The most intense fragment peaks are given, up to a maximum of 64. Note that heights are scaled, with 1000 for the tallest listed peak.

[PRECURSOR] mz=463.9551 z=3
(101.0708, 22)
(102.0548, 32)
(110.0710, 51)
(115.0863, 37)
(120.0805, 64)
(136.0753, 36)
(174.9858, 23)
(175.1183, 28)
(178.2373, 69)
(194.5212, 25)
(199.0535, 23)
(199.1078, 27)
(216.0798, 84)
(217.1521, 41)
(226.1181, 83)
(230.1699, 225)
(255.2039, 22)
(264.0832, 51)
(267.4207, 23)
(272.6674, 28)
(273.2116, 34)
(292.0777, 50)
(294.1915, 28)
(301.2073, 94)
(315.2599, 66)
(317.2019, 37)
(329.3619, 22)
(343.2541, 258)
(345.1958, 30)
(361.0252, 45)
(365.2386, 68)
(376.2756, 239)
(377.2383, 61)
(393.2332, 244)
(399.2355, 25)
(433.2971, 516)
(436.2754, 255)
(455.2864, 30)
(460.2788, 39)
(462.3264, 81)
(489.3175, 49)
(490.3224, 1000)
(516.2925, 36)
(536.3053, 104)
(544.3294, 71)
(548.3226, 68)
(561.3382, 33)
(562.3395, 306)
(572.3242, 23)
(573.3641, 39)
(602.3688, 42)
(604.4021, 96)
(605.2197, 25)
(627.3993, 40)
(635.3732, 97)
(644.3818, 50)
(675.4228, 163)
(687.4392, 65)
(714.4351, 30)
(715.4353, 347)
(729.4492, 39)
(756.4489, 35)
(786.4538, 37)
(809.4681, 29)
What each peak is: 376.2756 y1 +K[TMT6plex], 433.2971 y2 +G, 217.1521 y2^2, 562.3395 y3 +E, 675.4228 y4 +L, 343.2541 b1 +[TMT6plex]-L, 490.3224 b2 +F, 715.4353 b4 +PQ, 544.3294 y3-H2O, 272.6674 y3-H2O^2, 786.4538 y5-NH3, 315.2599 a1, 462.3264 a2, 687.4392 a4, 226.1181 int. PQ, 101.0708 Q immonium, 102.0548 E immonium, 120.0805 F immonium, 230.1699 intact tag
Best hit: [TMT6plex]-LFPQLEGK[TMT6plex]
Posterior probability: 99%
Mods: a TMT 6/10/11-plex tag on the N-terminus and a TMT 6/10/11-plex tag on K8
Calculated monoisotopic mass: 1388.8433 Da
Mass error: +0.1 ppm
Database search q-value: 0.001
Source protein: All-trans-retinol 13,14-reductase (RETSAT, A0ABI7W0M5)
Protein positions: 507-514
Species: Felis catus
Neutral mass: 1388.843 Da
Residues whose order the peaks leave open: P3-Q4

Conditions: Sampled organism(s): Felis catus. The peptides come from proteins digested with trypsin. Instrument: Orbitrap Fusion Lumos.